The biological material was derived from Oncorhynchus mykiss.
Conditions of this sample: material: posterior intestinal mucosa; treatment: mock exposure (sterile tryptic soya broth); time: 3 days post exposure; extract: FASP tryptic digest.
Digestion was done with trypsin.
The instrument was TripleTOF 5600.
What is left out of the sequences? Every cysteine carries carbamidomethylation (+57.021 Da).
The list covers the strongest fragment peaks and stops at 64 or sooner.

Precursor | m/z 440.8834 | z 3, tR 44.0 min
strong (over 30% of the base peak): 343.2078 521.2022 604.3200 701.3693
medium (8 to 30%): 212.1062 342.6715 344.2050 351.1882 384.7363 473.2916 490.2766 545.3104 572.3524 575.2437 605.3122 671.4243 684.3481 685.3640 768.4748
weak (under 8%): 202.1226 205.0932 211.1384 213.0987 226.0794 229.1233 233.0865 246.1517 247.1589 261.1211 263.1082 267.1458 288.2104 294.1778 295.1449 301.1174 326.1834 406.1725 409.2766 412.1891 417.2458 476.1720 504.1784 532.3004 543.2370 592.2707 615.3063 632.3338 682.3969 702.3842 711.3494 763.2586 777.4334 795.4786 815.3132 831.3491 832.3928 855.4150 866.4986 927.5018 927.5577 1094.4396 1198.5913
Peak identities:
246.1517 → y2 +AR
343.2078 → y3 +P
490.2766 → y4 +F
604.3200 → y5 +N
701.3693 → y6 +P
351.1882 → y6++
406.1725 → b4
521.2022 → b5 +D
831.3491 → b8 +VPN
326.1834 → y3-NH3
684.3481 → y6-NH3
342.6715 → y6-NH3++
504.1784 → b5-NH3
Best match: YGGQDVPNFPAR, 99%
Mods: none
Chemical formula: C59H85N17O18
Monoisotopic mass: 1319.6258 Da
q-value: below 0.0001
Neutral mass: 1319.628 Da
Order not fixed by the main ion series: Y1-Q4, A11-R12